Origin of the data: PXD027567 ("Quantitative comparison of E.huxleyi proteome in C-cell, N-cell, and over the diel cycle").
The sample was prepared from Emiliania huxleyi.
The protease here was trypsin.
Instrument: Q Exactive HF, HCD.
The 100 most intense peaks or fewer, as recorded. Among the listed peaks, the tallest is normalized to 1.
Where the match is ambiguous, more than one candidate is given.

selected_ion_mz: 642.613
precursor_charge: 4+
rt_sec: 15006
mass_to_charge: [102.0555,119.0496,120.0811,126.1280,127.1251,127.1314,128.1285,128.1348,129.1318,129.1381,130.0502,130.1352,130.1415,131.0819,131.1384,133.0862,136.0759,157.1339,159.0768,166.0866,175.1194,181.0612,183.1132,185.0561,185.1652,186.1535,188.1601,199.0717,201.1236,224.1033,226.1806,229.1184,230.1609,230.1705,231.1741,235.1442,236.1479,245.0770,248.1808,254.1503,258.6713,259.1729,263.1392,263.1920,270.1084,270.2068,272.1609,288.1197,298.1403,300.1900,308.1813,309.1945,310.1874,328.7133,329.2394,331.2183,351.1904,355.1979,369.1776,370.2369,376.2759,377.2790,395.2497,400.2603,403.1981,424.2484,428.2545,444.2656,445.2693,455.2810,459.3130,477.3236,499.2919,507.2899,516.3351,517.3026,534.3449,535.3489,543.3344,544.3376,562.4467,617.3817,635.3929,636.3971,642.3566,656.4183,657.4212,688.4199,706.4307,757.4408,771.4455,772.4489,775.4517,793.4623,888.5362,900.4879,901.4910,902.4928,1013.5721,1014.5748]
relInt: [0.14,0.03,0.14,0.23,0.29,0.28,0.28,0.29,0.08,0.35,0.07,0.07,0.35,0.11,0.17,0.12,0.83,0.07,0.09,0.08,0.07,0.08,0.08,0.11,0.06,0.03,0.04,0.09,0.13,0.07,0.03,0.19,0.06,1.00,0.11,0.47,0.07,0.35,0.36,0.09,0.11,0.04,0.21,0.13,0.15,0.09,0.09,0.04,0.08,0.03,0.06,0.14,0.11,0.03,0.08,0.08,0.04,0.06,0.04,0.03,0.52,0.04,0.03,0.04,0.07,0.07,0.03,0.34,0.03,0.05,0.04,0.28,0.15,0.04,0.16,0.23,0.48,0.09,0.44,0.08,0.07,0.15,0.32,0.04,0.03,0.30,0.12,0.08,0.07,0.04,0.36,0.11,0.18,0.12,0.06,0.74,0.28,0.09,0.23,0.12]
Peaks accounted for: 376.2759 is y1 +K(tmt); 477.3236 is y2 +T; 534.3449 is y3 +G; 635.3929 is y4 +T; 706.4307 is y5 +A; 793.4623 is y6 +S; 329.2394 is b1 +(tmt)-V; 444.2656 is b2 +D; 543.3344 is b3 +V; 656.4183 is b4 +L; 771.4455 is b5 +D; 900.4879 is b6 +E; 1013.5721 is b7 +L; 459.3130 is y2-H2O; 230.1609 is y2-H2O++; 516.3351 is y3-H2O; 258.6713 is y3-H2O++; 617.3817 is y4-H2O; 309.1945 is y4-H2O++; 688.4199 is y5-H2O; 775.4517 is y6-H2O; 888.5362 is y7-H2O; 131.0819 is int SA-CO; 159.0768 is int SA; 183.1132 is int IS-H2O; 201.1236 is int IS; 229.1184 is int LD; 235.1442 is int VY-CO; 245.0770 is int DE; 254.1503 is int SAI-H2O; 263.1392 is int VY; 270.1084 is int ESA-H2O; 272.1609 is int SAI; 288.1197 is int ESA; 102.0555 is E immonium; 136.0759 is Y immonium; 230.1705 is whole tag; 126.1280 is tag reporter; 127.1251 is tag reporter; 127.1314 is tag reporter; 128.1285 is tag reporter; 128.1348 is tag reporter; 129.1318 is tag reporter; 129.1381 is tag reporter; 130.1352 is tag reporter; 130.1415 is tag reporter; 131.1384 is tag reporter; 231.1741 is whole tag M+1; 236.1479 is int VY-CO M+1; 259.1729 is y3-H2O++ M+1; 377.2790 is y1 M+1; 445.2693 is b2 M+1; 535.3489 is y3 M+1; 544.3376 is b3 M+1; 636.3971 is y4 M+1; 657.4212 is b4 M+1; 772.4489 is b5 M+1; 901.4910 is b6 M+1; 902.4928 is b6 M+2; 1014.5748 is b7 M+1
Peptide candidates:
  (tmt)-VDVLDELVYVESAISATGTK(tmt)	confident
Elemental formula: C109[13C]8H193N23[15N]2O38
Theoretical neutral mass: 2566.4147 Da
Share of listed intensity explained: 80%
Cleavages seen: 13 of 19
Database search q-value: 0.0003
Protein's organism: Emiliania huxleyi
Neutral mass: 2566.423 Da